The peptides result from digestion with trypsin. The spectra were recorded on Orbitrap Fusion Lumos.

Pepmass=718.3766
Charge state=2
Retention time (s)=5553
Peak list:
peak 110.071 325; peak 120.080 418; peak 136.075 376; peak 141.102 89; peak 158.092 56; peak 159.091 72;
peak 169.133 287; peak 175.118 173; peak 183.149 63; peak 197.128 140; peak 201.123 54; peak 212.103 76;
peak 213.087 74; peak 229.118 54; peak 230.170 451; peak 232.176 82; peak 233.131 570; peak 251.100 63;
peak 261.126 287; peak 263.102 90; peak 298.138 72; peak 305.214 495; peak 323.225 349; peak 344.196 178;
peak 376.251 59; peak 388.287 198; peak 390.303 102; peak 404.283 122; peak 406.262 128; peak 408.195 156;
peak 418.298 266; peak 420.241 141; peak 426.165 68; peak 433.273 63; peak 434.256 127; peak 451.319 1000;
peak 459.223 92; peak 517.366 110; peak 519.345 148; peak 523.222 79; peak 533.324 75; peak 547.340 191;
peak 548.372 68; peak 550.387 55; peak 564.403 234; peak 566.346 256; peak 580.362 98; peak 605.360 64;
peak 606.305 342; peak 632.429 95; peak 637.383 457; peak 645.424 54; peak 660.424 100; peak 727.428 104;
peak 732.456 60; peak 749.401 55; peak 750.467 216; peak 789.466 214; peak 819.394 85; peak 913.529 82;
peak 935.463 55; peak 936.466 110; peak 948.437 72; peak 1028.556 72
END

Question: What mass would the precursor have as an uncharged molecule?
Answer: 1434.739 Da, calculated as (m/z − 1.00728) × 2.

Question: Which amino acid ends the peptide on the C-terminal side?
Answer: Lysine, symbol K.

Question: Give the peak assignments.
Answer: {"451.319": "y1 +K[TMTpro]", "566.346": "y2 +D", "637.383": "y3 +A", "750.467": "y4 +L", "913.529": "y5 +Y", "1028.556": "y6 +D", "261.126": "b2 +M[Oxidation]L", "408.195": "b3 +F", "523.222": "b4 +D", "732.456": "y4-18", "197.128": "b2-64", "344.196": "b3-64", "459.223": "b4-64", "233.131": "a2", "426.165": "internal FDY", "120.080": "immonium F", "136.075": "immonium Y", "305.214": "tag ion"}

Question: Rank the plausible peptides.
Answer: M[Oxidation]LFDYLADK[TMTpro]
Reliability: confident, 99%
Close rivals: -

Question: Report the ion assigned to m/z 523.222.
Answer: m/z 523.222 represents b4, namely the first 4 residues (MLFD), charge 1+.

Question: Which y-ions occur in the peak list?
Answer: y1, y2, y3, y4, y5 and y6.